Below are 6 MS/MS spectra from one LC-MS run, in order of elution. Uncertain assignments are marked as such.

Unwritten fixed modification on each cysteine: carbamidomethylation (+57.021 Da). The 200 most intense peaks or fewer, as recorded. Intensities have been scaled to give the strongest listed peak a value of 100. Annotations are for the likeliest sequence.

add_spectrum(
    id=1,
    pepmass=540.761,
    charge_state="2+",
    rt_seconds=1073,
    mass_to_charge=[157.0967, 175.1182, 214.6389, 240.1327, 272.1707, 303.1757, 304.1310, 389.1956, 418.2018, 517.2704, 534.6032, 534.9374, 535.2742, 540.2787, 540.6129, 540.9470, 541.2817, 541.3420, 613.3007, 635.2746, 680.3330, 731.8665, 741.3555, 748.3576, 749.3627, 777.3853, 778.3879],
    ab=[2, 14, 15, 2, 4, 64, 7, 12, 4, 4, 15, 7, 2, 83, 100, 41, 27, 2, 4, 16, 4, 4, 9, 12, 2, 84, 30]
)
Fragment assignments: 157.0967 b2, 175.1182 y1, 240.1327 b3-CH4SO, 303.1757 y2, 304.1310 b3, 389.1956 y6^2, 418.2018 y3, 517.2704 y4, 680.3330 y5, 777.3853 y6, 778.3879 y6+i
Proposed peptide: VGM[Oxidation]PYVN[Deamidated]QR
Est. probability: 95%

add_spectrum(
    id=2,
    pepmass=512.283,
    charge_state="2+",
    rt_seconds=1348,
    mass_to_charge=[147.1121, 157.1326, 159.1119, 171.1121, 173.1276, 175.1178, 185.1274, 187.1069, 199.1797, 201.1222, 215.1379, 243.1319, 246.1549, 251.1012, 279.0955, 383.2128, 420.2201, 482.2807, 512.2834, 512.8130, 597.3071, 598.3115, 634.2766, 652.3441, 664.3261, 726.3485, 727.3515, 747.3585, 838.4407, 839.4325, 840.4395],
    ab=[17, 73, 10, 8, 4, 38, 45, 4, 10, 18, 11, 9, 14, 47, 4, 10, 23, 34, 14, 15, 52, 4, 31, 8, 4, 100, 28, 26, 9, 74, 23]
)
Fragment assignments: 157.1326 a2, 175.1178 y1, 185.1274 b2, 215.1379 int IE-CO, 243.1319 int IE, 246.1549 y2, 383.2128 y3, 420.2201 y7^2, 482.2807 y4, 512.2834 parent^2, 597.3071 y5, 598.3115 y5+i, 726.3485 y6, 727.3515 y6+i, 839.4325 y7, 840.4395 y7+i
Proposed peptide: ALIEN[Deamidated]VHAR
Est. probability: 99%

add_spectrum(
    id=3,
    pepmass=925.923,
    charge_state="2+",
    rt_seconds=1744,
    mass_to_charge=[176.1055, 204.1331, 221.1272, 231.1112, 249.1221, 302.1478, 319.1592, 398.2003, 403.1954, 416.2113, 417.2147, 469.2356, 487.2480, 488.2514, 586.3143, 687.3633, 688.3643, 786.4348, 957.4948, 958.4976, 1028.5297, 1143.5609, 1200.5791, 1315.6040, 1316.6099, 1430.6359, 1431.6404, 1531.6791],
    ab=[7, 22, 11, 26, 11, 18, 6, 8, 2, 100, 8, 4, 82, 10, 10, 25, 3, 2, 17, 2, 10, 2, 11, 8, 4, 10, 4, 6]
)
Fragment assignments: 204.1331 y2, 221.1272 a2, 231.1112 b2-H2O, 249.1221 b2, 302.1478 b3-H2O, 319.1592 y3, 398.2003 y4-H2O, 403.1954 b4-H2O, 416.2113 y4, 417.2147 y4+i, 469.2356 y5-H2O, 487.2480 y5, 488.2514 y5+i, 586.3143 y6, 687.3633 y7, 688.3643 y7+i, 786.4348 y8, 957.4948 y10, 958.4976 y10+i, 1028.5297 y11, 1143.5609 y12, 1200.5791 y13, 1315.6040 y14, 1316.6099 y14+i, 1430.6359 y15, 1431.6404 y15+i, 1531.6791 y16
Proposed peptide: FTATDN[Deamidated]GDAGNVTVAPDGK
Est. probability: 99%

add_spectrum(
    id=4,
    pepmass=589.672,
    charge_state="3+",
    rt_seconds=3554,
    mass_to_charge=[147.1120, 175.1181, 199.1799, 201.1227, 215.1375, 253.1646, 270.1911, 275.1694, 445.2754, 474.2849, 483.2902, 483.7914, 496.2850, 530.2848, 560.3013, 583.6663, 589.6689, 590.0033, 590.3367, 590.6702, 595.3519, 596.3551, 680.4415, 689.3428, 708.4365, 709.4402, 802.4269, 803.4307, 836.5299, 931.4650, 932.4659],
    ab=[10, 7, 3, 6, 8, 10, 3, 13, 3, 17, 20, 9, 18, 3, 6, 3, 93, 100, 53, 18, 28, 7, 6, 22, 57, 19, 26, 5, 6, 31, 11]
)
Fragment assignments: 147.1120 y1, 175.1181 b3-H2O^2, 201.1227 y2-NH3, 253.1646 b2-NH3, 270.1911 b2, 275.1694 y3, 445.2754 y5, 474.2849 b8-H2O^2, 483.2902 b8^2, 483.7914 b8^2+i, 496.2850 b4, 530.2848 y10^2, 560.3013 y6, 583.6663 parent-H2O^3, 589.6689 parent^3, 590.0033 parent^3+i, 590.3367 parent^3+2i, 590.6702 parent^3+3i, 595.3519 b5, 596.3551 b5+i, 680.4415 a6, 689.3428 y7, 708.4365 b6, 709.4402 b6+i, 802.4269 y8, 803.4307 y8+i, 836.5299 b7, 931.4650 y9, 932.4659 y9+i
Proposed peptide: LRPEVLKEIQ[Deamidated]DAVGAK
Est. probability: 99%

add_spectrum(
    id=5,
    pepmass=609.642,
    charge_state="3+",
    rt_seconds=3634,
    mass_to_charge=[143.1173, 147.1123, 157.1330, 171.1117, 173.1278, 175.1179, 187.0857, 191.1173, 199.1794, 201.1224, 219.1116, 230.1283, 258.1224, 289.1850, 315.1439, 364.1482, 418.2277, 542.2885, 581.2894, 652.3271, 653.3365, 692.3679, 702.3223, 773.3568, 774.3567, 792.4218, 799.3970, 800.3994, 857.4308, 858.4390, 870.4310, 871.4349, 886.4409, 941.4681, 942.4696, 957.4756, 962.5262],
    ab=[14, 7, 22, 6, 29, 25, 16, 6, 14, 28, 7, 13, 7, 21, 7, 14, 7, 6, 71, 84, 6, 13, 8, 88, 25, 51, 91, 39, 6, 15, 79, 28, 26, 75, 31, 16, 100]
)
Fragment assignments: 143.1173 int VA-CO, 147.1123 y1, 171.1117 int VA, 191.1173 int AF-CO, 201.1224 y2-NH3, 219.1116 int AF, 289.1850 y3, 364.1482 int AYE, 418.2277 y4, 542.2885 b6, 581.2894 y5, 652.3271 y6, 653.3365 y6+i, 702.3223 b7, 773.3568 b8, 774.3567 b8+i, 799.3970 y7, 800.3994 y7+i, 870.4310 y8, 871.4349 y8+i, 886.4409 b9, 941.4681 y9, 942.4696 y9+i, 957.4756 b10
Proposed peptide: N[Deamidated]KVAGACALAAFAYEAAK
Est. probability: 95%

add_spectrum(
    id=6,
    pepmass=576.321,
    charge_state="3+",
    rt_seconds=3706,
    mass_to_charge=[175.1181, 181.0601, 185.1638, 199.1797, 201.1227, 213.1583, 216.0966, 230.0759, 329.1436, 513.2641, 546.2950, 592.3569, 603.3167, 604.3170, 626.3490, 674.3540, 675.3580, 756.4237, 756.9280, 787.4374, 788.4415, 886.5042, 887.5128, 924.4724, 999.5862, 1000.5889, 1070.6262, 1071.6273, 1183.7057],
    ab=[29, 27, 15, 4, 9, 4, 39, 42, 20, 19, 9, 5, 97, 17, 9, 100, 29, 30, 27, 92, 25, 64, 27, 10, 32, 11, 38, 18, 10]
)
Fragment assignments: 175.1181 y1, 185.1638 int VL-CO, 213.1583 int VL, 216.0966 b2, 230.0759 int N[Deamidated]N, 329.1436 int N[Deamidated]NV, 546.2950 y5, 592.3569 y12^2, 603.3167 y6, 604.3170 y6+i, 674.3540 y7, 675.3580 y7+i, 756.4237 y15^2, 756.9280 y15^2+i, 787.4374 y8, 788.4415 y8+i, 886.5042 y9, 887.5128 y9+i, 999.5862 y10, 1000.5889 y10+i, 1070.6262 y11, 1071.6273 y11+i, 1183.7057 y12
Proposed peptide: SQN[Deamidated]NVLAIVLAGGEGKR
Est. probability: 50%
Lower-ranked matches: SQNN[Deamidated]VLAIVLAGGEGKR (prob. 40%)

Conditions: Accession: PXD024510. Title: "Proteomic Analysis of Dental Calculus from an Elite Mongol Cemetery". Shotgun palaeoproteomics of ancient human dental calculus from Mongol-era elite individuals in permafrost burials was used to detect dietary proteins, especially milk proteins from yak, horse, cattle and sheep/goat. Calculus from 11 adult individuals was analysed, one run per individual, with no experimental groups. The sample: organism: Homo sapiens; material: dental calculus (archaeological); extract: SP3 protein extraction, trypsin digest. Digestion enzyme: trypsin.